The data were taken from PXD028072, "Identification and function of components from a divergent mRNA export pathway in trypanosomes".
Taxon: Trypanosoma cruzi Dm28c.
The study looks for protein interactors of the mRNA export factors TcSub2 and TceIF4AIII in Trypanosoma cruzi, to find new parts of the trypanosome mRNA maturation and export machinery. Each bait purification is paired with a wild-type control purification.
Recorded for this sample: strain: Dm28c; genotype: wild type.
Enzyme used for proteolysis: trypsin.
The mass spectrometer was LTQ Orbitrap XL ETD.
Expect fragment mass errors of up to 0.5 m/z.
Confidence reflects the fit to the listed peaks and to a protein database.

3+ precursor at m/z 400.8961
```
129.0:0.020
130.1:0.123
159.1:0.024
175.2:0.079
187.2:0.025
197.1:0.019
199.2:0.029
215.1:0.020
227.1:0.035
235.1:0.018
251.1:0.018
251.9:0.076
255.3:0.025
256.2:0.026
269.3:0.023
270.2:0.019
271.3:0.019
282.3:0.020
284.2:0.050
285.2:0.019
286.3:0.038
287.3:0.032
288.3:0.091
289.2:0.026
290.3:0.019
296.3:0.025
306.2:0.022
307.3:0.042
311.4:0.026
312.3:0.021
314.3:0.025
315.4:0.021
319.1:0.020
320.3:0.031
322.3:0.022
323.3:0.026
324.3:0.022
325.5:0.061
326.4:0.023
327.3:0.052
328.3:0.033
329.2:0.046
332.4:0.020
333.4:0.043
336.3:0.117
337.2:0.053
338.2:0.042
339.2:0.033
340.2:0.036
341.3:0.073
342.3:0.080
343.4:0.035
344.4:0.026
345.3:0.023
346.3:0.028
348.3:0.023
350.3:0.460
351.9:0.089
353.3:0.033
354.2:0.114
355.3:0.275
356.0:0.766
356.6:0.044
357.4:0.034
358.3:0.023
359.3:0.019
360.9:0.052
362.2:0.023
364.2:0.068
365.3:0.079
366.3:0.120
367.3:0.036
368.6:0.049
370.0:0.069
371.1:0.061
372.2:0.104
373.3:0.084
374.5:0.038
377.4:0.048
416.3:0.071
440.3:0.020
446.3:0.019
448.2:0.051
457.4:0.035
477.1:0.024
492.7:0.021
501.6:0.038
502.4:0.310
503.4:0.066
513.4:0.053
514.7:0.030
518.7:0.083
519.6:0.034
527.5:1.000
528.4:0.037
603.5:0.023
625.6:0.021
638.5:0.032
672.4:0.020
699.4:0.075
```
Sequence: KASEPWTLLR
Confidence: 90%
Mods: none
Calculated monoisotopic mass: 1199.6663 Da
From protein: Uncharacterized protein (TCDM_08541, V5BGQ4)
Protein's organism: Trypanosoma cruzi
Precursor neutral mass: 1199.666 Da
Marked peaks: 175.2 -> y1 | 288.3 -> y2 | 350.3 -> b6²⁺ | 416.3 -> b4 | 502.4 -> y4 | 503.4 -> y4 iso1 | 699.4 -> b6